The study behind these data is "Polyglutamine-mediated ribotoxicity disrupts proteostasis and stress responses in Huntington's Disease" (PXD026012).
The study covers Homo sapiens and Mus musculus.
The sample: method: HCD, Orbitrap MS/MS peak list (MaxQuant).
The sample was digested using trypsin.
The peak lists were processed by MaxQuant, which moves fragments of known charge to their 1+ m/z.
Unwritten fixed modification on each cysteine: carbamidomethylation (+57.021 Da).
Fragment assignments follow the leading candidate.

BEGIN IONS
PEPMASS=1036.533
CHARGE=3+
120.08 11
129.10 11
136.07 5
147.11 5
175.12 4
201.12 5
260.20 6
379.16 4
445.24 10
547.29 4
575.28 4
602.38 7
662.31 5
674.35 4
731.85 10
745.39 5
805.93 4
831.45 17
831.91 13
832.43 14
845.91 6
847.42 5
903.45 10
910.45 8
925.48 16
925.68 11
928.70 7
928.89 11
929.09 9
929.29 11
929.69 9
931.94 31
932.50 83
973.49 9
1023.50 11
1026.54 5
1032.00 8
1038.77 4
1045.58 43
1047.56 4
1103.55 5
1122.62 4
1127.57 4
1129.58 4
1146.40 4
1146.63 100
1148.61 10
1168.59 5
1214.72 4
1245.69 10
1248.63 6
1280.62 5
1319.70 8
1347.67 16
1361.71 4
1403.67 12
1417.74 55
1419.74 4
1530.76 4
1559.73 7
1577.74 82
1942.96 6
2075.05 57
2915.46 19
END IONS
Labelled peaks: 147.11 y1, 260.20 y2, 602.38 y6, 831.45 y8, 932.50 y9, 1045.58 y10, 1146.63 y11, 1245.69 y12, 1417.74 y14, 379.16 b4, 575.28 b6, 1248.63 b12, 1347.67 b13, 674.35 b13++, 731.85 b14++, 1577.74 b15, 931.94 b18++, 1032.00 b20++, 129.10 y1-H2O, 2915.46 y28-H2O, 1559.73 b15-H2O, 547.29 a6, 1319.70 a13, 201.12 internal VT, 120.08 immonium F
Match: SSFGPVGLDKM(ox)LVDDIGDVTITNDGATILK
P(correct): 0.99
Monoisotopic mass: 3106.5744 Da; Intensity explained: 63%; Backbone bonds with an ion: 15 of 29; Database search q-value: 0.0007; Organism: Mus musculus; Precursor neutral mass: 3106.577 Da; Order not fixed by the main ion series: S1-G4, P5-V6, G7-L12, G17-D18, N23-D24, G25-I28